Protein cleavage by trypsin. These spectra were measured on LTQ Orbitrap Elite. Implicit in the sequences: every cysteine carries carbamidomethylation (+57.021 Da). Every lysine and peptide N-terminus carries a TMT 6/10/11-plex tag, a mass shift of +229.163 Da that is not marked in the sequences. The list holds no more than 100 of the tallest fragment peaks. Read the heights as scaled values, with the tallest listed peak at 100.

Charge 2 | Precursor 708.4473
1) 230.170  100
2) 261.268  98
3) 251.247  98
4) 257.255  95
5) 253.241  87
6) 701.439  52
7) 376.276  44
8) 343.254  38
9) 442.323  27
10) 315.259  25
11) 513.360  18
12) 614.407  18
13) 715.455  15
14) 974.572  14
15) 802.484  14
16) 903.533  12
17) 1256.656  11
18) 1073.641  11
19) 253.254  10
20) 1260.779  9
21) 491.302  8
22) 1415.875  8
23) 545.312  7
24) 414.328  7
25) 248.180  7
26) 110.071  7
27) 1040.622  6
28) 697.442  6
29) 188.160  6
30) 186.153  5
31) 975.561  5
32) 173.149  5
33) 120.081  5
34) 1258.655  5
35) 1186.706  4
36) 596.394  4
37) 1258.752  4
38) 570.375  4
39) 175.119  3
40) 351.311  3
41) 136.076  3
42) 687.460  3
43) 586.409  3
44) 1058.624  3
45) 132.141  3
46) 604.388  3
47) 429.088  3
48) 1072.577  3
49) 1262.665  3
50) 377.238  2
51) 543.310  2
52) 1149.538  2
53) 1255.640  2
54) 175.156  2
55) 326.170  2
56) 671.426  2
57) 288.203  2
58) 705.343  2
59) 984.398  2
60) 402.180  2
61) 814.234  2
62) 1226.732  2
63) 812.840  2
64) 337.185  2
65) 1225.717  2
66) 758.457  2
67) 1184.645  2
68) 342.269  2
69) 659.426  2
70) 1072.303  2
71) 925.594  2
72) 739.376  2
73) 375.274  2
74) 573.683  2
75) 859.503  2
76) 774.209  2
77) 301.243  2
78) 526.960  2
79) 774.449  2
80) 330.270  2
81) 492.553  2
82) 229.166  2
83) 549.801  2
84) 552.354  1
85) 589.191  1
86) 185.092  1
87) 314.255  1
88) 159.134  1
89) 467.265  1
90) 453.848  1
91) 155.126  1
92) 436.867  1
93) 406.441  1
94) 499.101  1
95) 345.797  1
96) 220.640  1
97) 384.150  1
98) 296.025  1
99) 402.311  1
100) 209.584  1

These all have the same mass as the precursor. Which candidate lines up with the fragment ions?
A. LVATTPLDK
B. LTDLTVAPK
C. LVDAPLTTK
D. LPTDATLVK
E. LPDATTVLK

(A)

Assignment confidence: almost certain
Fragment annotation: 230.170 (intact tag), 701.439 (y4), 376.276 (y1), 343.254 (b1), 442.323 (b2), 315.259 (a1), 513.360 (b3), 614.407 (b4), 715.455 (b5), 974.572 (y7), 802.484 (y5), 903.533 (y6), 1073.641 (y8), 491.302 (y2), 414.328 (a2), 1040.622 (b8), 697.442 (b5-H2O), 596.394 (b4-H2O), 687.460 (a5), 586.409 (a4), 604.388 (y3), 326.170 (internal PLD), 925.594 (b7)